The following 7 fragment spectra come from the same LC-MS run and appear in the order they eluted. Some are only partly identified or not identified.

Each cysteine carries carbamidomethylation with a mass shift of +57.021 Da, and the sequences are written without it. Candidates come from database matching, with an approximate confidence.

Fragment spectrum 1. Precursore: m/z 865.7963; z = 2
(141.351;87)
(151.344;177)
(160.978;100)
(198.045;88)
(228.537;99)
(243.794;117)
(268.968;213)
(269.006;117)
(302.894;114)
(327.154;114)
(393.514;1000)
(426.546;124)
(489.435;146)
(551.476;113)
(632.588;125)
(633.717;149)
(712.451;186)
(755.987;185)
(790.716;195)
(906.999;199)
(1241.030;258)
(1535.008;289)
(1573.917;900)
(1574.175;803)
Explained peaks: no ion series assigned
Call: unknown

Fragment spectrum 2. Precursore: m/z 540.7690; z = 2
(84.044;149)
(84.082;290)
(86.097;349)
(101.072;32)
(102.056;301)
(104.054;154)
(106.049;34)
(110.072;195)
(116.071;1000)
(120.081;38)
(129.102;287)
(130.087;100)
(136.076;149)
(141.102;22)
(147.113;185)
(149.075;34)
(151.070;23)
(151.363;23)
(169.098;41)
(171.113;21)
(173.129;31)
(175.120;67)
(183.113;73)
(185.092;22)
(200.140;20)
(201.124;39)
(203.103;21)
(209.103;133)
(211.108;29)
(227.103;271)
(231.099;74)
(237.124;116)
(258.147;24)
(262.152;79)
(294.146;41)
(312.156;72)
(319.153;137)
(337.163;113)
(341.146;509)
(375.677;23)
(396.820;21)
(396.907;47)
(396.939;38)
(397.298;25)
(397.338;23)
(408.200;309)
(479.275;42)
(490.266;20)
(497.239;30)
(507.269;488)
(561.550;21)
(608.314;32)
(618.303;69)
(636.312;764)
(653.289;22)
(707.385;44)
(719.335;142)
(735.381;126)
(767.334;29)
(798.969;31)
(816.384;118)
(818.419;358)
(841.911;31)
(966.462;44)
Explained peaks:
| m/z | ion |
|---|---|
| 116.07 | y1 |
| 636.31 | b6 |
| 507.27 | b5 |
| 818.42 | b8-H2O |
| 408.20 | b4 |
| 102.06 | immonium E |
| 227.10 | y2-H2O |
| 110.07 | immonium H |
| 84.04 | immonium E-H2O |
| 319.15 | b3-H2O |
| 209.10 | b2 |
| 735.38 | b7 |
| 337.16 | b3 |
| 231.10 | internal TE |
| 183.11 | internal VT-H2O |
| 618.30 | b6-H2O |
| 707.39 | a7 |
| 479.28 | a5 |
| 201.12 | internal VT |
| 608.31 | a6 |
| 101.07 | immonium Q |
| 173.13 | internal VT-CO |
| 171.11 | internal AV |
| 203.10 | internal TE-CO |
Call: HAQAVEVTEP
Confidence: good, 90%

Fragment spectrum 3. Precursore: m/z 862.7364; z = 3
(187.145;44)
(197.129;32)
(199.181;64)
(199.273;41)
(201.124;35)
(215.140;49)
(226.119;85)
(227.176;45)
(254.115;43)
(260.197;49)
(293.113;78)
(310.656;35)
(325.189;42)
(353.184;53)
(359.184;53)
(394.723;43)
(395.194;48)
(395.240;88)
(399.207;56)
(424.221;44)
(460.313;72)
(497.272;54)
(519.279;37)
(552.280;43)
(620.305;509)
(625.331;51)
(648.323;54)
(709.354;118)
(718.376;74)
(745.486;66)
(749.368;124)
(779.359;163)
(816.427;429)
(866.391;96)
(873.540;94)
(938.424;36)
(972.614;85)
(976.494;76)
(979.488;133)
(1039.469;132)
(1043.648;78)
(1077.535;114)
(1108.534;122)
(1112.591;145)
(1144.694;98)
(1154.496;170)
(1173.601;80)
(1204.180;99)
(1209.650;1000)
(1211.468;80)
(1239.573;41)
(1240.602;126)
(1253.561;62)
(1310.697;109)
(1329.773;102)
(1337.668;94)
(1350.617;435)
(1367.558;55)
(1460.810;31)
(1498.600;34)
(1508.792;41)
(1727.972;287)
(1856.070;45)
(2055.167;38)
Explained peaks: no ion series assigned
Call: unidentified
Some peaks fit a peptide that may have been co-isolated: LIMGVDDDSPPMCFK (2+), giving b2 227.18, y6 779.36, y7 866.39, y10 1211.47, y12 1367.56, y13 1498.60

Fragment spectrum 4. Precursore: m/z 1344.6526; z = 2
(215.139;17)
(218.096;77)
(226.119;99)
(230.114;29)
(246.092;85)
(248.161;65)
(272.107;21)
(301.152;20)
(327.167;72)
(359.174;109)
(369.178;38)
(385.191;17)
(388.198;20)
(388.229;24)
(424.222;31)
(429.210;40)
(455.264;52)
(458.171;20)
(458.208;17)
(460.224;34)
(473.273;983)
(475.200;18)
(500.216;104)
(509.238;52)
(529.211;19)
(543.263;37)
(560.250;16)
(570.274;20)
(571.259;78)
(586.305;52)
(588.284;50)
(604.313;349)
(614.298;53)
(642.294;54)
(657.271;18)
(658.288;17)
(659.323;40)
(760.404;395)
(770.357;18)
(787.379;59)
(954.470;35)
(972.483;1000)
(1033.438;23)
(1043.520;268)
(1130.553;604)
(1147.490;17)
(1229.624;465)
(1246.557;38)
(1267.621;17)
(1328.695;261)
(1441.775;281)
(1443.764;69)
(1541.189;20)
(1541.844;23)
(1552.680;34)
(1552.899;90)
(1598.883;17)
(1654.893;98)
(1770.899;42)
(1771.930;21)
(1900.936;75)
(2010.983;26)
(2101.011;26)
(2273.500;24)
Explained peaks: no ion series assigned
Call: unidentified

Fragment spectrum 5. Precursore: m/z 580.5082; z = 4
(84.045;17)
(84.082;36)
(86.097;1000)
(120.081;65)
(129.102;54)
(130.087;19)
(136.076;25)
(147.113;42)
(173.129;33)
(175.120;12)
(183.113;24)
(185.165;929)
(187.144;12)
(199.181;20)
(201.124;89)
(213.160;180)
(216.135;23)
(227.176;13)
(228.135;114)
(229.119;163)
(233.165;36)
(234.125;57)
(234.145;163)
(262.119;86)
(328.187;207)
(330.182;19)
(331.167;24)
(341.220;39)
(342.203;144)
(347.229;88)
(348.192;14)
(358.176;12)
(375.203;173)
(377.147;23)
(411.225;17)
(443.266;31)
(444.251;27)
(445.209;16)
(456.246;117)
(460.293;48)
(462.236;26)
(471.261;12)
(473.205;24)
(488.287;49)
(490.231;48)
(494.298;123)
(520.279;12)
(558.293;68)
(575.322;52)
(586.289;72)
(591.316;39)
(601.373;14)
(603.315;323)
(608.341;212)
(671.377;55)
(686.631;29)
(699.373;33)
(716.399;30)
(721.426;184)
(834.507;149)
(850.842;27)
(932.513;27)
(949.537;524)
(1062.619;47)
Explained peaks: no ion series assigned
Call: unknown
Some peaks fit a peptide that may have been co-isolated: VIDLLNFISK (2+), giving y1 147.11, b2 213.16, y2 234.15, b3 328.19, y3 347.23, y4 494.30, y5 608.34, y6 721.43, y7 834.51, y8 949.54, y9 1062.62

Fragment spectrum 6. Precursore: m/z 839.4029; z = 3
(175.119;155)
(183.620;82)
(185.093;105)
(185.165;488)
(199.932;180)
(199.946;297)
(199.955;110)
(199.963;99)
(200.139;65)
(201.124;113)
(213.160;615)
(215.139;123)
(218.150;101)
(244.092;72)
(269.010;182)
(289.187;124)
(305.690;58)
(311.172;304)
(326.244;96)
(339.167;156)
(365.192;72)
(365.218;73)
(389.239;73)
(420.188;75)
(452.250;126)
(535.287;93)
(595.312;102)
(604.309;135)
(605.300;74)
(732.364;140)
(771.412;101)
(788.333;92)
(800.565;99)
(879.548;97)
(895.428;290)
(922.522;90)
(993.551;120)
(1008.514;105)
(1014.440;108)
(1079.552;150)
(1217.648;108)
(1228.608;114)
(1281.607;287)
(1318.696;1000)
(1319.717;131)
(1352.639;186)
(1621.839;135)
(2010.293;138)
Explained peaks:
| m/z | ion |
|---|---|
| 895.43 | y7 |
| 175.12 | y1 |
| 1079.55 | y9 |
| 732.36 | y6 |
| 604.31 | y5 |
| 1014.44 | b11 |
| 1008.51 | y8 |
Call: EGEEAAAAGIDIFYALYQQTAER
Confidence: good, 90%

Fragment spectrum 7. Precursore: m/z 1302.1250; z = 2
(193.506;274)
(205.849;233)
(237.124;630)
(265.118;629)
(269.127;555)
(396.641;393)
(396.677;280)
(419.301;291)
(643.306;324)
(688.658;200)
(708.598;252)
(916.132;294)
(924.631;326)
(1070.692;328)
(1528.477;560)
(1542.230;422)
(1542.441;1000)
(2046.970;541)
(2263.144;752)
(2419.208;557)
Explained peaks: no ion series assigned
Call: no reliable match

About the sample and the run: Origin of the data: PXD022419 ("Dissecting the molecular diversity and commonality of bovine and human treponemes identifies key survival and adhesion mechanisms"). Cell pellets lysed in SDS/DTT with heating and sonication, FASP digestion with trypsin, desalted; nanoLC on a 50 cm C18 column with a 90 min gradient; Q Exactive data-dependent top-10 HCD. Experimental condition: organism: Treponema phagedenis; material: cell pellet. The peptides come from proteins digested with trypsin. Acquisition instrument: Q Exactive.